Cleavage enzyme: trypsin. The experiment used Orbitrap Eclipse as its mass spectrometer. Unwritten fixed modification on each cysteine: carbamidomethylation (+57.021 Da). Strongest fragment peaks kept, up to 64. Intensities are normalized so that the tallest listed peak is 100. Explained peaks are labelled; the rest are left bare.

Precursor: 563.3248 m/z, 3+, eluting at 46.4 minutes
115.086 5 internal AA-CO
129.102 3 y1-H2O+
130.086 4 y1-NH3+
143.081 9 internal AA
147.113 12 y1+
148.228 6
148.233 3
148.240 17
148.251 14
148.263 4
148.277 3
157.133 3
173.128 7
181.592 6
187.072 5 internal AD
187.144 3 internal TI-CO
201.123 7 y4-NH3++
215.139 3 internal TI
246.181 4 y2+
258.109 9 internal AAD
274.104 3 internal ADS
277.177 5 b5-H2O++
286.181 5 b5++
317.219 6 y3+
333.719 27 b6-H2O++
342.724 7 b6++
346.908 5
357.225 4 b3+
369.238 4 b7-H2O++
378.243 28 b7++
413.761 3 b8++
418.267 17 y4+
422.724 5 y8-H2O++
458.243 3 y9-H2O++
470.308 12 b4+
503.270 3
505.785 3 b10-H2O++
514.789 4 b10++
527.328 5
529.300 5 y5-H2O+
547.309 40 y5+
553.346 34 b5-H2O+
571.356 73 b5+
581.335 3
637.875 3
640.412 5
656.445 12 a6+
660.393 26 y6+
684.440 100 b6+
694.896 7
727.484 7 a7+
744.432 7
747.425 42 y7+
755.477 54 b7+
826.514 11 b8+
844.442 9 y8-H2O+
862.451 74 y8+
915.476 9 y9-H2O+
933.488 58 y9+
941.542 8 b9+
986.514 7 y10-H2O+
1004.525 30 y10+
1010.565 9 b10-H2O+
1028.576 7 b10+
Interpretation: RVTITIAADSIETAVK
Estimated probability: 0.99
Formula: C73H130N20O25
Mass error: +0.6 ppm
Explained intensity: 89%
Bonds covered: 13 of 15
Neutral mass: 1686.953 Da